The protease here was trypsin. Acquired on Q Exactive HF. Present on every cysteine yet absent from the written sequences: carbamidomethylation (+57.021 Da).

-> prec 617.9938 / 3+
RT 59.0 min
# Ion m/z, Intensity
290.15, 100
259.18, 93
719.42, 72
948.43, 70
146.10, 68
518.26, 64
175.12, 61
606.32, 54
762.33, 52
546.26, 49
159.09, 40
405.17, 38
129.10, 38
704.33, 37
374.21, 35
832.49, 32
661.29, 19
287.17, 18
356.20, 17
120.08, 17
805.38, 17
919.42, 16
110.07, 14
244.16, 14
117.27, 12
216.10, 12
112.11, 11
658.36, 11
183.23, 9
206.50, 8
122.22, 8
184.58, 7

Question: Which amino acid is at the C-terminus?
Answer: The residue is arginine (R).

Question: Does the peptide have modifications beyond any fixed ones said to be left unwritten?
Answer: No modifications to list.

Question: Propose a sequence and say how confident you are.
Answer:
  KGFTTAILTNTWLDDR: secure, 99%

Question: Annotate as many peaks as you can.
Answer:
m/z 120.08: imm F
m/z 159.09: imm W
m/z 175.12: y1
m/z 216.10: int TN
m/z 290.15: y2
m/z 405.17: y3
m/z 518.26: y4
m/z 606.32: b6
m/z 704.33: y5
m/z 719.42: b7
m/z 805.38: y6
m/z 832.49: b8
m/z 919.42: y7

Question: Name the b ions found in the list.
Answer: b6, b7 and b8.